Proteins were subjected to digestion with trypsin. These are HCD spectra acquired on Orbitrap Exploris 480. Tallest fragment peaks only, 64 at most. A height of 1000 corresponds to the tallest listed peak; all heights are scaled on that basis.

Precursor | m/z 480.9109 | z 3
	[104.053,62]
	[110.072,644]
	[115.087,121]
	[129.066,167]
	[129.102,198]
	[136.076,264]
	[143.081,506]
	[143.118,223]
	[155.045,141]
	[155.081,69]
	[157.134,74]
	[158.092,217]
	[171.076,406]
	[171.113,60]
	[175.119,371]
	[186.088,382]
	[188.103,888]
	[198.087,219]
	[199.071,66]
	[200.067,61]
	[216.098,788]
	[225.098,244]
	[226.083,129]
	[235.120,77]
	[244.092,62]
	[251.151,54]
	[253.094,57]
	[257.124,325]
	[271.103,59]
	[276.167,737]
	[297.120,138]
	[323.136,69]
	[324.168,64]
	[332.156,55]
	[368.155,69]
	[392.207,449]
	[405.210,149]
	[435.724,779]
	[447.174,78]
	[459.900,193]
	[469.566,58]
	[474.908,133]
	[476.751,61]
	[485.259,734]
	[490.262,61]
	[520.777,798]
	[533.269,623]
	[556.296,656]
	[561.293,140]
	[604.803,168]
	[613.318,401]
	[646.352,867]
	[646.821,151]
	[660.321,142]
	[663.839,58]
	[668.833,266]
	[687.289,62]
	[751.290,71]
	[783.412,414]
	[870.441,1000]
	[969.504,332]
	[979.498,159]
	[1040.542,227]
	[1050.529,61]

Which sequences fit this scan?
NTNAAVSHLQETR
Confidence: 0.99
Not ruled out: none

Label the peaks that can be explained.
110.072: immonium H
115.087: AA-CO internal
143.081: AA internal
143.118: AV-CO internal
158.092: y1-NH3
171.113: AV internal
175.119: y1
186.088: NA internal
188.103: a2
198.087: b2-H2O
199.071: b2-NH3
216.098: b2
225.098: SH internal
251.151: HL internal
257.124: NAA internal
276.167: y2
324.168: VSH internal
392.207: y6 2+
405.210: y3
435.724: y7 2+
474.908: prec-H2O 3+
476.751: y8-NH3 2+
485.259: y8 2+
520.777: y9 2+
533.269: y4
556.296: y10 2+
604.803: y11-NH3 2+
613.318: y11 2+
646.352: y5
663.839: y12 2+
783.412: y6
870.441: y7
969.504: y8
1040.542: y9

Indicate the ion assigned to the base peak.
The peak at m/z 870.441 is y7: the last 7 residues (SHLQETR), charge 1+.